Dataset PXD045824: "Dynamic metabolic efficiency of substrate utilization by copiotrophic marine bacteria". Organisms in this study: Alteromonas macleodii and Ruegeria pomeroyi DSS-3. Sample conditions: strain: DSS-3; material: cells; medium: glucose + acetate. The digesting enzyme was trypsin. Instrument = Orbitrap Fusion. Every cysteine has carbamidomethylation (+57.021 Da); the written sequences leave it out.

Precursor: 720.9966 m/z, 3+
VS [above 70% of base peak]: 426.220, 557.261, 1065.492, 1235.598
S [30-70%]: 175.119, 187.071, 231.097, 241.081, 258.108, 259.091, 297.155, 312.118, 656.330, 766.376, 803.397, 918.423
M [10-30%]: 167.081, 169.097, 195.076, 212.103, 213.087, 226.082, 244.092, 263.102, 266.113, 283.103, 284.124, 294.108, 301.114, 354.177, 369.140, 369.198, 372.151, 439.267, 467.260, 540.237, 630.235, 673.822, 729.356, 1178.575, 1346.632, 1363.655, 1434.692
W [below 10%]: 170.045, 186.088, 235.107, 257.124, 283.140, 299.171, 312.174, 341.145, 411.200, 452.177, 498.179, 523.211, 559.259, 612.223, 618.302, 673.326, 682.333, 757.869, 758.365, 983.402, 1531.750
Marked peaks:
internal PA: 169.097
y1: 175.119
internal QG: 186.088
internal GE: 187.071
internal NP: 212.103
internal EN-18: 226.082
a2: 231.097
internal FD-28: 235.107
b2-18: 241.081
internal EN: 244.092
internal AQG: 257.124
internal EAG: 258.108
b2: 259.091
internal FD: 263.102
internal GEN-18: 283.103
internal NPA: 283.140
internal PAQ: 297.155
internal QGL: 299.171
internal GEN: 301.114
b3-18: 312.118
y2: 312.174
internal ENP: 341.145
internal PAQG: 354.177
b4-18: 369.140
y3: 369.198
internal AGEN: 372.151
internal NPAQ: 411.200
y4: 426.220
internal PAQGL: 467.260
b5-18: 498.179
y5-17: 540.237
y5: 557.261
b6-18: 612.223
y11^2: 618.302
b6: 630.235
y6: 656.330
y12-18^2: 673.326
y12-17^2: 673.822
y12^2: 682.333
y14-17^2: 757.869
y14-17^2 M+1: 758.365
y14^2: 766.376
y7: 803.397
y8: 918.423
b10: 983.402
y9: 1065.492
y10: 1178.575
y11: 1235.598
y12-17: 1346.632
y12: 1363.655
y13: 1434.692
y14: 1531.750
Interpretation: EEAGENPAQGLFDFVMGGHR
Confidence: very strong
Modifications: none; Chemical formula: C93H137N27O31S; Calculated mass: 2159.9695 Da; Explained intensity: 90%; Bond coverage: 15 of 19; Species: Ruegeria pomeroyi; Measured neutral mass: 2159.968 Da